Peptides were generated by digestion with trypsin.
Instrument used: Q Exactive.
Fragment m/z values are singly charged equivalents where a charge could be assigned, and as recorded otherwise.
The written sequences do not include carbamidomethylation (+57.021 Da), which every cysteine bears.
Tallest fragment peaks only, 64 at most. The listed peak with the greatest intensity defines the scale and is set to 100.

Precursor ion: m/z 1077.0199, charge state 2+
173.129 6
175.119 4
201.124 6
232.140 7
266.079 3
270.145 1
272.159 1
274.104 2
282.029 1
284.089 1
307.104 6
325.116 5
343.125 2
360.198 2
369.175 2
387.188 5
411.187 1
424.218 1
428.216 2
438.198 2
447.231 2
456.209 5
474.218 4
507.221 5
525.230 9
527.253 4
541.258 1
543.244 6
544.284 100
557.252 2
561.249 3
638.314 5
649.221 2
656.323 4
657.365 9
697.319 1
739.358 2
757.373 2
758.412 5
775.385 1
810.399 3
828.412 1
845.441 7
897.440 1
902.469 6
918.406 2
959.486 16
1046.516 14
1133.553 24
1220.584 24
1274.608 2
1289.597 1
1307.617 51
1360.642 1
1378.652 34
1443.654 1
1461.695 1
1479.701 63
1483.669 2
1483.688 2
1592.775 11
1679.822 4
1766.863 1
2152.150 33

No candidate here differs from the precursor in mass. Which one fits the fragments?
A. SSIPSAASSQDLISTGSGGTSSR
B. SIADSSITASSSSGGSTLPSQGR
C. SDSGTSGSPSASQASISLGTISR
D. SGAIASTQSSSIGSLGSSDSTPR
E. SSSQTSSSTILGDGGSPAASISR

B.

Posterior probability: 99%
Fragment annotation: 175.12 -> y1, 232.14 -> y2, 360.20 -> y3, 447.23 -> y4, 544.28 -> y5, 657.37 -> y6, 758.41 -> y7, 845.44 -> y8, 902.47 -> y9, 959.49 -> y10, 1046.52 -> y11, 1133.55 -> y12, 1220.58 -> y13, 1307.62 -> y14, 1378.65 -> y15, 1479.70 -> y16, 1592.78 -> y17, 1679.82 -> y18, 1766.86 -> y19, 201.12 -> b2, 272.16 -> b3, 387.19 -> b4, 474.22 -> b5, 561.25 -> b6, 775.39 -> b8, 527.25 -> y5-NH3, 1289.60 -> y14-H2O, 1360.64 -> y15-H2O, 1461.70 -> y16-H2O, 369.18 -> b4-H2O, 456.21 -> b5-H2O, 543.24 -> b6-H2O, 656.32 -> b7-H2O, 757.37 -> b8-H2O, 828.41 -> b9-H2O, 173.13 -> a2, 274.10 -> int(ADS)